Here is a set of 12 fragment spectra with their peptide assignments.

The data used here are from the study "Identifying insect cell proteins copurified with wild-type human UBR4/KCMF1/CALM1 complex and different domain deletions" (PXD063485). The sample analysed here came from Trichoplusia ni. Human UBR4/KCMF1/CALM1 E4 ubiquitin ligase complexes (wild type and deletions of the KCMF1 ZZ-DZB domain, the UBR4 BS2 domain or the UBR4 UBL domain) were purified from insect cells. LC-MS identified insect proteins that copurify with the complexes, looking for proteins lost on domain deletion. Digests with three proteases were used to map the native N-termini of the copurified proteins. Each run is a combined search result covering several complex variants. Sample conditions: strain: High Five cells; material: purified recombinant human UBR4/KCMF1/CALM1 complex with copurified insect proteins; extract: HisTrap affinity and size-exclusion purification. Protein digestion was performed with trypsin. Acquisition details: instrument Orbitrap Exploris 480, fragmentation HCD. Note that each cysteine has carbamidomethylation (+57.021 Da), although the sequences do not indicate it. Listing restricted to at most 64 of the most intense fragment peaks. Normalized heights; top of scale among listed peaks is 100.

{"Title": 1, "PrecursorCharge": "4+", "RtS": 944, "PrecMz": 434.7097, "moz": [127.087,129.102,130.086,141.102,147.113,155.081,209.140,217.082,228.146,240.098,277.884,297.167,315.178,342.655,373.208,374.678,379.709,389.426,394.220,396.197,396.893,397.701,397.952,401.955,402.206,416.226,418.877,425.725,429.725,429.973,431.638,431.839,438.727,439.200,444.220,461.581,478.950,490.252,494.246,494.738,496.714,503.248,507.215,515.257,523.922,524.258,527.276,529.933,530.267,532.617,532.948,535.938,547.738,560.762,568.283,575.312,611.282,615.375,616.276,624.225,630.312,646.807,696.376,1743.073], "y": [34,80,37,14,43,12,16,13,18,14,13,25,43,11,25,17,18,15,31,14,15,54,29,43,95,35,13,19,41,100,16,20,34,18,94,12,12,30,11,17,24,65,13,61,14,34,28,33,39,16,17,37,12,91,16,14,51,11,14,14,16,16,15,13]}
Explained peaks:
147.11: y1 +K
373.21: y6^2+
438.73: y7^2+ +M
503.25: y8^2+ +E
560.76: y9^2+ +D
611.28: y10^2+ +T
646.81: y11^2+ +A
228.15: b2 +RA
315.18: b3 +S
444.22: b4 +E
515.26: b5 +A
129.10: y1-H2O
130.09: y1-NH3
429.73: y7-H2O^2+
494.25: y8-H2O^2+
494.74: y8-NH3^2+
297.17: b3-H2O
416.23: a4
Interpretation: RASEATDEMDRGRNK
Reliability: 99%

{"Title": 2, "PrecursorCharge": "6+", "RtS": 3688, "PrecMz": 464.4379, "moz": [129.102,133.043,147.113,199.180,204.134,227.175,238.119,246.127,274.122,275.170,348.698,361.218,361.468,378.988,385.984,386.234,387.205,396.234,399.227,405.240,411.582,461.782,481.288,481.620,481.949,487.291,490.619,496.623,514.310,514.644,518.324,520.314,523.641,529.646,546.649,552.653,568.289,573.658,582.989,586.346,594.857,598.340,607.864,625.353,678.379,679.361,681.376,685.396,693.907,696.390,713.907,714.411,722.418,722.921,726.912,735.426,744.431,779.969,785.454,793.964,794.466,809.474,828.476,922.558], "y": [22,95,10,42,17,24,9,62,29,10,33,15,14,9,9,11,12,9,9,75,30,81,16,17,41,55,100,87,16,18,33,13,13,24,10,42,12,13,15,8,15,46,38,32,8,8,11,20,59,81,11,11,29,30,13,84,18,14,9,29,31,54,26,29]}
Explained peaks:
147.11: y1 +K
204.13: y2 +G
275.17: y3 +A
625.35: y6 +GRH
696.39: y7 +A
348.70: y7^2+
809.47: y8 +L
405.24: y8^2+
922.56: y9 +L
461.78: y9^2+
518.32: y10^2+ +I
598.34: y11^2+ +C
399.23: y11^3+
726.91: y14^2+ +GTV
411.58: b10^3+
693.91: b12^2+ +PG
744.43: b13^2+ +T
496.62: b13^3+
793.96: b14^2+ +V
529.65: b14^3+
582.99: b15^3+ +C
129.10: y1-H2O
679.36: y7-NH3
607.86: b10-H2O^2+
685.40: b12-NH3^2+
735.43: b13-H2O^2+
785.45: b14-NH3^2+
199.18: IL-CO internal
227.18: IL internal
246.13: CI-CO internal
274.12: CI internal
387.21: CIL internal
133.04: immonium C(cam)
794.47: b14^2+ isotope
Interpretation: HIRRTRPTLTPGTVCILLAGRHAGK
Reliability: 99%

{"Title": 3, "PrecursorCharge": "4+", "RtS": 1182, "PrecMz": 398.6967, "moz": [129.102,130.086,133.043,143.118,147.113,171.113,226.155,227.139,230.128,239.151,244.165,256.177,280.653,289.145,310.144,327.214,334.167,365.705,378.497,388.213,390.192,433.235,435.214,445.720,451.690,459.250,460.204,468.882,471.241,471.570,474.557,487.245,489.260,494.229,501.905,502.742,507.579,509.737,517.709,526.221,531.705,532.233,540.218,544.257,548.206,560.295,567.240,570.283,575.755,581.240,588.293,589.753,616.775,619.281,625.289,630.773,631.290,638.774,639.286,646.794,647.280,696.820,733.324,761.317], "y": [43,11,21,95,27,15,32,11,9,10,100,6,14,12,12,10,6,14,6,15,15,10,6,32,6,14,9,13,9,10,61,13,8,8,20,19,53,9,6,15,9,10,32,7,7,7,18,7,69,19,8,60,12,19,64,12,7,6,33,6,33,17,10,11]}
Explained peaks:
147.11: y1 +K
244.17: y2 +P
365.71: y6^2+
445.72: y7^2+ +C
502.74: y8^2+ +N
474.56: y11^3+ +RCT
507.58: y12^3+ +V
171.11: b2 +AV
327.21: b3 +R
487.25: b4 +C
588.29: b5 +T
129.10: y1-H2O
130.09: y1-NH3
226.16: y2-H2O
227.14: y2-NH3
494.23: y8-NH3^2+
544.26: y9-H2O^2+
570.28: b5-H2O
143.12: a2
459.25: a4
560.30: a5
532.23: RCTN internal
548.21: CARC internal
133.04: immonium C(cam)
Interpretation: AVRCTNCARCVPK
Reliability: 99%

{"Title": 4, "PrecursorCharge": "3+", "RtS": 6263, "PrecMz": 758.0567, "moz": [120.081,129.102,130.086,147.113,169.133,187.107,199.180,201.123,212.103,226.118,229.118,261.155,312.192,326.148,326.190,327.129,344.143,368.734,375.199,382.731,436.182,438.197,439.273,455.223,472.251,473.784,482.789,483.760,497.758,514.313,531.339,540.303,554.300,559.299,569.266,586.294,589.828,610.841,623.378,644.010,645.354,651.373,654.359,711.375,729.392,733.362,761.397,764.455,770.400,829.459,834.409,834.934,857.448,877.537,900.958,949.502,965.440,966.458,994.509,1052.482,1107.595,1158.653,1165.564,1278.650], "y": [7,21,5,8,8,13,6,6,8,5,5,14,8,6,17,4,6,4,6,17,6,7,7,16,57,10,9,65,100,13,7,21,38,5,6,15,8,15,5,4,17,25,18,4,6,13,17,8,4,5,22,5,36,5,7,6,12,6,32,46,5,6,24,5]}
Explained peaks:
147.11: y1 +K
261.16: y2 +N
375.20: y3 +N
472.25: y4 +P
586.29: y5 +N
733.36: y6 +F
834.41: y7 +T
1052.48: y9 +SM
1165.56: y10 +L
1278.65: y11 +L
229.12: b2 +LD
344.14: b3 +D
857.45: b7
994.51: b8 +H
497.76: b8^2+
1107.60: b9 +L
554.30: b9^2+
610.84: b10^2+ +L
654.36: b11^2+ +S
770.40: b13^2+ +MT
900.96: b15^2+ +FN
129.10: y1-H2O
130.09: y1-NH3
455.22: y4-NH3
569.27: y5-NH3
645.35: b11-H2O^2+
761.40: b13-H2O^2+
834.93: b14-H2O^2+
201.12: a2
829.46: a7
212.10: NP internal
326.15: NPN internal
514.31: PRFL internal
651.37: PRFLH internal
764.46: PRFLHL internal
120.08: immonium F
Interpretation: LDDPRFLHLLSMTFNPNNK
Reliability: 99%

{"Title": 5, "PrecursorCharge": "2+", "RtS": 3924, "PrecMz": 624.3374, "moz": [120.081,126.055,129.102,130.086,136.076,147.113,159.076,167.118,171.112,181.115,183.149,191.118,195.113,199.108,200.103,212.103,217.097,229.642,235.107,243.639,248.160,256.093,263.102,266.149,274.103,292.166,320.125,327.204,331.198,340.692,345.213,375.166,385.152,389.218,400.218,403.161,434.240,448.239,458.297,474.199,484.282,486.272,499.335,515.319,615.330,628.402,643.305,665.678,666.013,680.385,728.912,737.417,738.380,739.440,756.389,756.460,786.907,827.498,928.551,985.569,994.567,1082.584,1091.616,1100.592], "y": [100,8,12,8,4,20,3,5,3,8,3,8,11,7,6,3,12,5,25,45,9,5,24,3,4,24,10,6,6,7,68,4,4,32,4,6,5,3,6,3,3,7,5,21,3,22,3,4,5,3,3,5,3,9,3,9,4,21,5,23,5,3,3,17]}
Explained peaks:
147.11: y1 +K
248.16: y2 +T
345.21: y3 +P
458.30: y4 +L
515.32: y5 +G
628.40: y6 +L
756.46: y7 +Q
827.50: y8 +A
928.55: y9 +T
985.57: y10 +G
1100.59: y11 +D
263.10: b2 +FD
320.13: b3 +G
129.10: y1-H2O
130.09: y1-NH3
327.20: y3-H2O
739.44: y7-NH3
484.28: y10-H2O^2+
1082.58: y11-H2O
403.16: b4-H2O
474.20: b5-H2O
235.11: a2
615.33: prec-H2O^2+
159.08: GT internal
171.11: LG internal
199.11: PT internal
200.10: AQ internal
256.09: DGT-H2O internal
274.10: DGT internal
120.08: immonium F
Interpretation: FDGTAQLGLPTK
Reliability: 99%

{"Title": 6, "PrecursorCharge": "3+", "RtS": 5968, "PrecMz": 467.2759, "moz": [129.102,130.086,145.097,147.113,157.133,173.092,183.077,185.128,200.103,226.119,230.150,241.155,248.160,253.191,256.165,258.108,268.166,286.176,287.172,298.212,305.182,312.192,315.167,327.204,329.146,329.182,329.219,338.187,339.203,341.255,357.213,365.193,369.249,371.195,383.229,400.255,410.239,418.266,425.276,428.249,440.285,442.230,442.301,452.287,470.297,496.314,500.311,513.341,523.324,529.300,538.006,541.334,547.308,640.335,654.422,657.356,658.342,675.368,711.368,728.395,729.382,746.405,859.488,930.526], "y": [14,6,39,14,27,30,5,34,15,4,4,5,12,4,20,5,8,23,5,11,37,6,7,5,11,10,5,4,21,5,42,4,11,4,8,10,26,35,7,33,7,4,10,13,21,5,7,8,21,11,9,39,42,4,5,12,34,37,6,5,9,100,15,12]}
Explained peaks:
147.11: y1 +K
248.16: y2 +T
305.18: y3 +G
418.27: y4 +L
547.31: y5 +E
675.37: y6 +Q
338.19: y6^2+
746.41: y7 +A
859.49: y8 +I
930.53: y9 +A
173.09: b2 +TA
286.18: b3 +I
357.21: b4 +A
470.30: b5 +L
541.33: b6 +A
654.42: b7 +I
129.10: y1-H2O
130.09: y1-NH3
230.15: y2-H2O
287.17: y3-H2O
400.26: y4-H2O
529.30: y5-H2O
657.36: y6-H2O
658.34: y6-NH3
329.18: y6-H2O^2+
728.40: y7-H2O
729.38: y7-NH3
365.19: y7-NH3^2+
268.17: b3-H2O
339.20: b4-H2O
452.29: b5-H2O
523.32: b6-H2O
145.10: a2
329.22: a4
442.30: a5
513.34: a6
157.13: AI-CO internal
185.13: AI internal
200.10: AQ internal
256.17: AIA internal
258.11: QE internal
298.21: IAL internal
329.15: AQE internal
369.25: AIAL internal
371.20: QEL internal
442.23: IAQE internal
Interpretation: TAIALAIAQELGTK
Reliability: 99%

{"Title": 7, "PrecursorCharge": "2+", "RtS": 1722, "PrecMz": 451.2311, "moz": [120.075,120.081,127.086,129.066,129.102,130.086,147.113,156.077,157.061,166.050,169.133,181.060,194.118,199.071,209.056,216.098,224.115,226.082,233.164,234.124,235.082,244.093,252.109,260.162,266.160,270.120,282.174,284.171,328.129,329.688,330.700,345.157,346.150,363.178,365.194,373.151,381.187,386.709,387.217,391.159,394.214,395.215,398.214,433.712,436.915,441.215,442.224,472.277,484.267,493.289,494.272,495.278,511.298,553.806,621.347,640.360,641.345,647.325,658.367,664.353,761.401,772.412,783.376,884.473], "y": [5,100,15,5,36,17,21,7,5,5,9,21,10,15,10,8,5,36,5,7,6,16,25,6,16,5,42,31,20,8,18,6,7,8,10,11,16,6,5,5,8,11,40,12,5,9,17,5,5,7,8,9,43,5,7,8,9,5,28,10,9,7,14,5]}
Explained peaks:
147.11: y1 +K
284.17: y2 +H
398.21: y3 +N
511.30: y4 +L
658.37: y5 +F
329.69: y5^2+
772.41: y6 +N
386.71: y6^2+
244.09: b2 +EN
391.16: b3 +F
129.10: y1-H2O
130.09: y1-NH3
266.16: y2-H2O
381.19: y3-NH3
493.29: y4-H2O
494.27: y4-NH3
641.35: y5-NH3
226.08: b2-H2O
373.15: b3-H2O
216.10: a2
442.22: prec-H2O^2+
224.12: NH-CO internal
252.11: NH internal
365.19: LNH internal
120.08: immonium F
Interpretation: ENFLNHK
Reliability: 99%

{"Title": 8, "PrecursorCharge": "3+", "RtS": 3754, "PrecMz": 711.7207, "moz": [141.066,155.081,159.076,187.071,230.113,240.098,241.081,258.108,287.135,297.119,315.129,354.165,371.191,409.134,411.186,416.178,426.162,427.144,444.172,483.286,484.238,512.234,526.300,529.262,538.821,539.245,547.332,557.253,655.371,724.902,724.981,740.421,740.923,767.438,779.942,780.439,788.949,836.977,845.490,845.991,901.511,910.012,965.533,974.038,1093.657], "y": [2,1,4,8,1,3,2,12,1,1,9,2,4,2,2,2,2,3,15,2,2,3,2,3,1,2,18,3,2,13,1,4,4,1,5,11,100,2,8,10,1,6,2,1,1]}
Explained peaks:
1093.66: y10
547.33: y10^2+
655.37: y12^2+ +TD
740.42: y14^2+ +GL
788.95: y15^2+ +P
845.49: y16^2+ +I
910.01: y17^2+ +E
974.04: y18^2+ +Q
187.07: b2 +GE
315.13: b3 +Q
444.17: b4 +E
557.25: b5 +I
538.82: y10-NH3^2+
779.94: y15-H2O^2+
780.44: y15-NH3^2+
836.98: y16-NH3^2+
965.53: y18-NH3^2+
297.12: b3-H2O
426.16: b4-H2O
427.14: b4-NH3
539.25: b5-H2O
159.08: a2
287.14: a3
416.18: a4
529.26: a5
155.08: PG internal
230.11: EQ-CO internal
240.10: EQ-H2O internal
258.11: EQ internal
371.19: QEI internal
484.24: PGLTD internal
740.92: y14^2+ isotope
845.99: y16^2+ isotope
Interpretation: GEQEIPGLTDGNVPRRLGPK
Reliability: 90%

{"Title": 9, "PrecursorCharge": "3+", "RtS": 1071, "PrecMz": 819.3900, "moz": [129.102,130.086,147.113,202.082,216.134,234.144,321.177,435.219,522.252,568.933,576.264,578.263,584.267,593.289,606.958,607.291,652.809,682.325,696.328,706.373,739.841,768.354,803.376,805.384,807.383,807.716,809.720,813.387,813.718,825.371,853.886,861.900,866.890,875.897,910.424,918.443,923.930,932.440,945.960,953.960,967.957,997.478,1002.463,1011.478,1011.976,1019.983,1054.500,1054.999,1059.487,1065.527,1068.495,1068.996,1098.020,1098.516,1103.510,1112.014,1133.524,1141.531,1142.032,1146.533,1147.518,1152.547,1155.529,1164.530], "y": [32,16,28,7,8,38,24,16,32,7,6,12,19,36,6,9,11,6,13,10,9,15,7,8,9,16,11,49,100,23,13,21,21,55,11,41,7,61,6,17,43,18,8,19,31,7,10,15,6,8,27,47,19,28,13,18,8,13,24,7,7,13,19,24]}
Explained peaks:
147.11: y1 +K
234.14: y2 +S
321.18: y3 +S
435.22: y4 +N
522.25: y5 +S
593.29: y6 +A
706.37: y7 +I
1152.55: y12
1146.53: b10
652.81: b12^2+ +SA
696.33: b13^2+ +S
739.84: b14^2+ +S
768.35: b15^2+ +G
825.37: b16^2+ +N
875.90: b17^2+ +T
932.44: b18^2+ +I
967.96: b19^2+ +A
1011.48: b20^2+ +S
1068.50: b21^2+ +N
1112.01: b22^2+ +S
1155.53: b23^2+ +S
129.10: y1-H2O
130.09: y1-NH3
216.13: y2-H2O
576.26: y6-NH3
866.89: b17-H2O^2+
923.93: b18-NH3^2+
1002.46: b20-H2O^2+
1059.49: b21-H2O^2+
813.39: prec-H2O^3+
813.72: prec-NH3^3+
202.08: NS internal
1011.98: b20^2+ isotope
1069.00: b21^2+ isotope
Interpretation: MQSRRSQSANSASSGNTIASNSSK
Reliability: 99%

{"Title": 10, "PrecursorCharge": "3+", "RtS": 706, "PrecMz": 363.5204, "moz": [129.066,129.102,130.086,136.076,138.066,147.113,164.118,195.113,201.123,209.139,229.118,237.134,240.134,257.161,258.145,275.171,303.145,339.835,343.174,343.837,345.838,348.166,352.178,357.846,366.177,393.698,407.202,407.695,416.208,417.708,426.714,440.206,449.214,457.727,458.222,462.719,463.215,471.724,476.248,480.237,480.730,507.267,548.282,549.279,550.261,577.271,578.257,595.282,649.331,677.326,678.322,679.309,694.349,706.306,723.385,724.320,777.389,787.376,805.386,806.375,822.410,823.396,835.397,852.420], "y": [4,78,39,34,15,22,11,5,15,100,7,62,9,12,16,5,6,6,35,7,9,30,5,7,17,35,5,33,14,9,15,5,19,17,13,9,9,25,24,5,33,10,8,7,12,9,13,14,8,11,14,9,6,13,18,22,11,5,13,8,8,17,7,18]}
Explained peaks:
147.11: y1 +K
275.17: y2 +Q
723.39: y5 +YRE
852.42: y6 +E
426.71: y6^2+
476.25: y7^2+ +V
237.13: b2 +HV
366.18: b3 +E
343.17: b5^2+ +YR
407.70: b6^2+ +E
471.72: b7^2+ +Q
129.10: y1-H2O
130.09: y1-NH3
257.16: y2-H2O
258.15: y2-NH3
835.40: y6-NH3
417.71: y6-H2O^2+
348.17: b3-H2O
462.72: b7-H2O^2+
463.22: b7-NH3^2+
209.14: a2
357.85: prec-NH3^3+
201.12: VE-CO internal
229.12: VE internal
449.21: EYR internal
548.28: VEYR internal
577.27: YREQ internal
578.26: EYRE internal
136.08: immonium Y
Interpretation: HVEYREQK
Reliability: 99%

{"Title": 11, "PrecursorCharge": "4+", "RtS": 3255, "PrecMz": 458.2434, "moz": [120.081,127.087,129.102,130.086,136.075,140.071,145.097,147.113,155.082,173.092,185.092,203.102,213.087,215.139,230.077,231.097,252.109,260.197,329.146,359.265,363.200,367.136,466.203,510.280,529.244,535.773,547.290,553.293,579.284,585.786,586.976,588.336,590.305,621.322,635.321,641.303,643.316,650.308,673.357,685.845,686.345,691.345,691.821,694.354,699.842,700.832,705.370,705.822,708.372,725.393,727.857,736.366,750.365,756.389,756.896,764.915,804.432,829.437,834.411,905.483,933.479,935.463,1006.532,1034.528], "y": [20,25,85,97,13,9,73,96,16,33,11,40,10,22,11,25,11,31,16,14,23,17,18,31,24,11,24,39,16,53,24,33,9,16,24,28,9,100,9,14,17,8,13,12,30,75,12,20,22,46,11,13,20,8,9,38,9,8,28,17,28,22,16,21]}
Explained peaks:
147.11: y1 +K
260.20: y2 +L
359.27: y3 +V
588.34: y5 +ND
725.39: y6 +H
363.20: y6^2+
708.37: y12^2+
764.92: y13^2+ +L
510.28: y13^3+
829.44: y14^2+ +E
586.98: y15^3+ +T
173.09: b2 +AT
129.10: y1-H2O
130.09: y1-NH3
155.08: b2-H2O
145.10: a2
329.15: NDV internal
367.14: HND internal
466.20: VHND internal
120.08: immonium F
Interpretation: ATELFRSSNVHNDVLK
Reliability: 99%

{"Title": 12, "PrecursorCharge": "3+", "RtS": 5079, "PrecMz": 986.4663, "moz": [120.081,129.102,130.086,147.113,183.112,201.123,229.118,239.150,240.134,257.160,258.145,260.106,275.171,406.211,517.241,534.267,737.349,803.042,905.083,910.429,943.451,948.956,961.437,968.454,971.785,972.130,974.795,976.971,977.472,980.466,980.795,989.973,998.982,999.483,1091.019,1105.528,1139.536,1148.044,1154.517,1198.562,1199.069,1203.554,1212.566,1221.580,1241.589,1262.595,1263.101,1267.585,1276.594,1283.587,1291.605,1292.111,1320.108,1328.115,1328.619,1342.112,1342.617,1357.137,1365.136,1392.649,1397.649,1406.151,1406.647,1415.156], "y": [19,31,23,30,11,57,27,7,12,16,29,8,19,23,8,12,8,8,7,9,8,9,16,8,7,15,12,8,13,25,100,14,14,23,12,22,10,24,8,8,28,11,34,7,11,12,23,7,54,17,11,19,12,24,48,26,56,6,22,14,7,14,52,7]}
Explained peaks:
147.11: y1 +K
275.17: y2 +Q
406.21: y3 +M
534.27: y4 +Q
961.44: y8
1105.53: y18^2+
1291.61: y22^2+
1365.14: y23^2+ +F
910.43: y23^3+
943.45: y24^3+ +V
229.12: b2 +EV
998.98: b17^2+
1091.02: b19^2+ +PS
1148.04: b20^2+ +N
1212.57: b21^2+ +E
1276.59: b22^2+ +Q
1342.11: b23^2+ +M
1406.15: b24^2+ +Q
129.10: y1-H2O
130.09: y1-NH3
257.16: y2-H2O
258.15: y2-NH3
517.24: y4-NH3
1154.52: y19-NH3^2+
989.97: b17-H2O^2+
1139.54: b20-NH3^2+
1203.55: b21-H2O^2+
1267.59: b22-H2O^2+
201.12: a2
980.47: prec-H2O^3+
980.80: prec-NH3^3+
260.11: QM internal
120.08: immonium F
999.48: b17^2+ isotope
1292.11: y22^2+ isotope
1342.62: b23^2+ isotope
Interpretation: EVFTGVDQLRREFSACTPSNEQMQK
Reliability: 90%